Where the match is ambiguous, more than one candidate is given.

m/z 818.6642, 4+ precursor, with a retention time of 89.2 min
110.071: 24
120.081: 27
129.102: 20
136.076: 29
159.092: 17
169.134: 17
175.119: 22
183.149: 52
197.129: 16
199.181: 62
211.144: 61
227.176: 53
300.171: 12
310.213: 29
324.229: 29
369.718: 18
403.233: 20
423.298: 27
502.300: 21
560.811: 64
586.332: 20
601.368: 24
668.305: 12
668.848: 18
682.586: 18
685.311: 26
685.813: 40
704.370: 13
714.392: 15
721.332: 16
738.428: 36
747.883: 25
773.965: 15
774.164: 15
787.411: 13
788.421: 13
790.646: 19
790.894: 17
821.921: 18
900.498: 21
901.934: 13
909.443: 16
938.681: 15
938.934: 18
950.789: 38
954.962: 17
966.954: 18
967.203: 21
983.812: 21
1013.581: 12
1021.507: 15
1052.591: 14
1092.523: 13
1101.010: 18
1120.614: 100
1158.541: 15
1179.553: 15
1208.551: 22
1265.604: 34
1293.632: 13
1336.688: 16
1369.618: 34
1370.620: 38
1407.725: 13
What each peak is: y1 175.119; y3 403.233; y4 502.300; y5 601.368; y6 738.428; y6++ 369.718; y10 1120.614; y10++ 560.811; y12 1336.688; y12++ 668.848; y13 1407.725; y13++ 704.370; y14++ 747.883; b2 211.144; b3 324.229; b4 423.298; a2 183.149; internal-PLV 310.213; immonium H 110.071; immonium F 120.081
Rank 1: LPLVVEDFVKDSGAC(cam)FSASEPDAVHVVLDR
Estimated confidence: 0.90
Mods: carbamidomethylation on C15 | Error: +1.4 ppm | Intensity explained: 41% | Bond coverage: 12 of 29 | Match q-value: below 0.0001 | From protein: Glutamine amidotransferase-like class 1 domain-containing protein 1 (GATD1, Q8NB37) | Residues: 165-194 | Measured neutral mass: 3270.628 Da | Stretches of unproven order: L1-P2, V5-F16, S19-E20, P21-V24, L28-D29

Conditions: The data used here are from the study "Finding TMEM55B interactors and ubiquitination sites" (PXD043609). This sample is of Homo sapiens origin. Sample details: strain: U2OS; material: cells; genotype: overexpression of TMEM55B-GFP; extract: GFP immunoprecipitation, gel bands. Peptides were produced with trypsin as the protease. Instrument and fragmentation method: Orbitrap Fusion Lumos, HCD.